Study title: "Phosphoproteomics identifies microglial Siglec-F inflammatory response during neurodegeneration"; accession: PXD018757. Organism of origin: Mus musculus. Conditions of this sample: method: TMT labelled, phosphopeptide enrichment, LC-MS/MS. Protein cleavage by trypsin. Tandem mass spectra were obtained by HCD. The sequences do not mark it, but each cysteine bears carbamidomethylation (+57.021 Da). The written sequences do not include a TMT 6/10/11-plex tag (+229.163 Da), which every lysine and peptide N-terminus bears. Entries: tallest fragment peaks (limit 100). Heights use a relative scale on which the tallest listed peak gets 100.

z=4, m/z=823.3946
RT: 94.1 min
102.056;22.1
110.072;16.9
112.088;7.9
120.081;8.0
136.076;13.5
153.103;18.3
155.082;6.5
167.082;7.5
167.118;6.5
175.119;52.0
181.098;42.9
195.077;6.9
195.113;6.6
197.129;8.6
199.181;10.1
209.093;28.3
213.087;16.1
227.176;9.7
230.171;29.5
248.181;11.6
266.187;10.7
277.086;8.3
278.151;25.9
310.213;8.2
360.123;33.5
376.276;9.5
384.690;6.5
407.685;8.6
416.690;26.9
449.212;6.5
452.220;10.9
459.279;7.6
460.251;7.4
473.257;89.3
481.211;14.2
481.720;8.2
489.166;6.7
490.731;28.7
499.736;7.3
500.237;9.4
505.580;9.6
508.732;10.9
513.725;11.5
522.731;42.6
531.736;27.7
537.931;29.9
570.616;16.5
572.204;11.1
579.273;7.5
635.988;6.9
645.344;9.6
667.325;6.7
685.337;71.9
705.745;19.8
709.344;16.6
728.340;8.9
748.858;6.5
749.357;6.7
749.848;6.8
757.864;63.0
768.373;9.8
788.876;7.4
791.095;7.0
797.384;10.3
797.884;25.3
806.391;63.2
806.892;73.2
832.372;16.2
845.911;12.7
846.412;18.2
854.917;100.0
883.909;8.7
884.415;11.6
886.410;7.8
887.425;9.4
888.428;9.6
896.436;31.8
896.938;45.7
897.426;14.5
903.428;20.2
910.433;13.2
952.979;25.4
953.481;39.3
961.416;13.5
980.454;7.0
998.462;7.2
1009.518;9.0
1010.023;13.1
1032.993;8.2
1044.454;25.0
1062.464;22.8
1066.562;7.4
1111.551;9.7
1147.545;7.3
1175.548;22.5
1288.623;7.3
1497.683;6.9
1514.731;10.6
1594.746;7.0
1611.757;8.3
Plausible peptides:
1) GGEPDM(+15.99)ETLILT(+79.97)PPPGTAGLDEEGEAGRR (confident)
Modified residues: oxidation on M6 and phosphorylation on T12 | Chemical formula: C132[13C]4H222N36[15N]O53PS | Matched intensity: 66% | Cleavages seen: 15 of 28 | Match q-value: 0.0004 | Protein's organism: Mus musculus | Measured neutral mass: 3289.549 Da | Residues whose order the peaks leave open: G1-E3, P4-D5, L11-T12, G16-D21, G24-E25, A26-R28
Peaks accounted for: 102.056 -> immonium E, 112.088 -> immonium R-NH3, 155.082 -> int PG, 167.118 -> int PP-CO, 175.119 -> y1, 195.113 -> int PP, 199.181 -> int LI-CO, 213.087 -> int PD, 227.176 -> int LI, 230.171 -> cleaved tag, 277.086 -> int M(+15.99)E, 360.123 -> int PDM(+15.99), 452.220 -> y8++, 459.279 -> y4, 473.257 -> b3, 489.166 -> int EPDM(+15.99), 505.580 -> y15+++, 537.931 -> y16+++, 645.344 -> y6, 667.325 -> b5-H2O, 685.337 -> b5, 709.344 -> y14++, 748.858 -> y15-H2O++, 749.357 -> y15-NH3++, 757.864 -> y15++, 768.373 -> b6-CH4SO, 797.384 -> y16-H2O++, 797.884 -> y16-NH3++, 806.391 -> y16++, 806.892 -> y16++ iso1, 832.372 -> b6, 845.911 -> y17-H2O++, 846.412 -> y17-NH3++, 854.917 -> y17++, 886.410 -> y8-NH3, 896.436 -> y18-H3PO4++, 896.938 -> y18-H3PO4++ iso1, 903.428 -> y8, 952.979 -> y19-H3PO4++, 953.481 -> y19-H3PO4++ iso1, 961.416 -> b7, 998.462 -> b8-CH4SO, 1009.518 -> y20-H3PO4++, 1010.023 -> y20-H3PO4++ iso1, 1044.454 -> b8-H2O, 1062.464 -> b8, 1111.551 -> b9-CH4SO, 1147.545 -> a9, 1175.548 -> b9, 1288.623 -> b10, 1514.731 -> y15, 1594.746 -> y16-NH3